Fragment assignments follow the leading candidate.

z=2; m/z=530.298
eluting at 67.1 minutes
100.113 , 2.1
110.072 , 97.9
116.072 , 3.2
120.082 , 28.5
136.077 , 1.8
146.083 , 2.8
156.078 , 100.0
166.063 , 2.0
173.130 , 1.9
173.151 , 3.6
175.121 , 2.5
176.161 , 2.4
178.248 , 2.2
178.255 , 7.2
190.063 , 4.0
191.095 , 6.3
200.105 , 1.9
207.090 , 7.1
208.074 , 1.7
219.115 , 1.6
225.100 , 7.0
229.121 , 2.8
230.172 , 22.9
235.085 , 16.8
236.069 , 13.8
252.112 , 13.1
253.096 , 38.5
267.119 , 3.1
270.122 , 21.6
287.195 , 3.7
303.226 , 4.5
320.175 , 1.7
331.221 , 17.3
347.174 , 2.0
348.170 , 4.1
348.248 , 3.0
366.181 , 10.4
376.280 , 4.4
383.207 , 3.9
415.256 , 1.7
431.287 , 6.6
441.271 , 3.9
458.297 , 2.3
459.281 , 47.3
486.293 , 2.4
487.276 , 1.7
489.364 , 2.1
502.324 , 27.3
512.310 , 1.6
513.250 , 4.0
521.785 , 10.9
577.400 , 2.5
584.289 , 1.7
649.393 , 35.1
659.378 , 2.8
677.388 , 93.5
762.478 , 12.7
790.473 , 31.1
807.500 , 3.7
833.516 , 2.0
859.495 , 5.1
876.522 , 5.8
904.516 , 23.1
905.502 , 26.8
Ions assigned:
mz,ion
156.078,y1
270.122,y2
383.207,y3
331.221,b1
459.281,b2
677.388,b4
790.473,b5
904.516,b6
252.112,y2-H2O
253.096,y2-NH3
366.181,y3-NH3
513.250,y4-NH3
584.289,y5-NH3
441.271,b2-H2O
512.310,b3-H2O
659.378,b4-H2O
303.226,a1
431.287,a2
502.324,a3
649.393,a4
762.478,a5
876.522,a6
521.785,parent-NH3++
200.105,internal QA
219.115,internal AF
347.174,internal QAF
110.072,imm H
120.082,imm F
230.172,tag ion
Possible identities:
1) (tmt)-TQAFLNH: highly likely
Mods: a TMT 6/10/11-plex tag on the N-terminus
Monoisotopic mass: 1058.5712 Da
Cleavages seen: 5 of 6
Measured neutral mass: 1058.581 Da
Order taken from the database: A3-F4

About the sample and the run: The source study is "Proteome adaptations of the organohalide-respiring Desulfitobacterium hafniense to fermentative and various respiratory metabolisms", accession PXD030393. The sample material stems from Desulfitobacterium hafniense DCB-2. Experimental condition: strain: DCB-2; material: cells; extract: OFF-Gel peptide fraction; fraction: 10. The digesting enzyme was trypsin. Mass spectrometer Orbitrap Fusion Lumos, fragmentation HCD.